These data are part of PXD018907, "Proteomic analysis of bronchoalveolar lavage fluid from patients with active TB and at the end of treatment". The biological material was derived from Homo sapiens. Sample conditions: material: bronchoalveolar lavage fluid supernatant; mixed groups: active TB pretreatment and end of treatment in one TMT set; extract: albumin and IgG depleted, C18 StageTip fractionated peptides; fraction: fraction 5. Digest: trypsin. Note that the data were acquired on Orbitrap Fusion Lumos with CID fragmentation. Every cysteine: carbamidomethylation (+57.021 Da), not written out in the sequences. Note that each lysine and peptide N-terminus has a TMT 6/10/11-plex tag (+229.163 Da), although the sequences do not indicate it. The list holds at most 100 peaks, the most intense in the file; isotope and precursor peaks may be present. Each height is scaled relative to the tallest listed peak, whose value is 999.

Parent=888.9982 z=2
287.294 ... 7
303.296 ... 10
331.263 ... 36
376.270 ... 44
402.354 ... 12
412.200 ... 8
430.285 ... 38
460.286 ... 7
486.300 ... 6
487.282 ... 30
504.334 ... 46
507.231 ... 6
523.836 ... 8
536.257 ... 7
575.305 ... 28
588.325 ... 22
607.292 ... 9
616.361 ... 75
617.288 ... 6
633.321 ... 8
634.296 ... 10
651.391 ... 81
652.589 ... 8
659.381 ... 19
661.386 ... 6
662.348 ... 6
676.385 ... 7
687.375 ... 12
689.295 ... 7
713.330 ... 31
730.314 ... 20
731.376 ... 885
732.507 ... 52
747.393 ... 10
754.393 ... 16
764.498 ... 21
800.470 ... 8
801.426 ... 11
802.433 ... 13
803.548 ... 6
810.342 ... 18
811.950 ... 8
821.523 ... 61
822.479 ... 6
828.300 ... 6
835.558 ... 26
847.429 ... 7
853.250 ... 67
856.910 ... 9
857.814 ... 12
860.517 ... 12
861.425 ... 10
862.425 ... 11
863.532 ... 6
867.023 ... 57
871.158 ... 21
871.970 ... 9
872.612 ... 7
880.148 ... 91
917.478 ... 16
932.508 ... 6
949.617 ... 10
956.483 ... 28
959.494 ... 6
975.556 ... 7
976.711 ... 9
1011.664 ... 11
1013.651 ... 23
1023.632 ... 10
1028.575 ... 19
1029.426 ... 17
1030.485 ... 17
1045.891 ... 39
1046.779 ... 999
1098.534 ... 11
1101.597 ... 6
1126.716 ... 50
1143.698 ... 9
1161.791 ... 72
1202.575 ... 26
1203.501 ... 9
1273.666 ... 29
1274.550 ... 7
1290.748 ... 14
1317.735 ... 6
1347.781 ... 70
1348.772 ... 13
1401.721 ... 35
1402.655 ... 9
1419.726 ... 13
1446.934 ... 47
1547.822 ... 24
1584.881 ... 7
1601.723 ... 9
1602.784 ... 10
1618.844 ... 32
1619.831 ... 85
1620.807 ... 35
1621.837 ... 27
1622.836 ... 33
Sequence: TVGEDPQGLFQK (almost certain, 99%)
Formula: C74[13C]8H131N17[15N]2O24 | Precursor mass error: -0.3 ppm | Explained intensity: 34% | Bonds covered: 8 of 11 | Protein match: Polyunsaturated fatty acid lipoxygenase ALOX15 (ALOX15, P16050) | Protein positions: 115-126 | Order taken from the database: T1-V2, G3-E4, P6-Q7
Labelled peaks: y1 376.270, b2 430.285, y2 504.334, b4 616.361, y3 651.391, b5 731.376, y4 764.498, y5 821.523, b7 956.483, b10 1273.666, b11 1401.721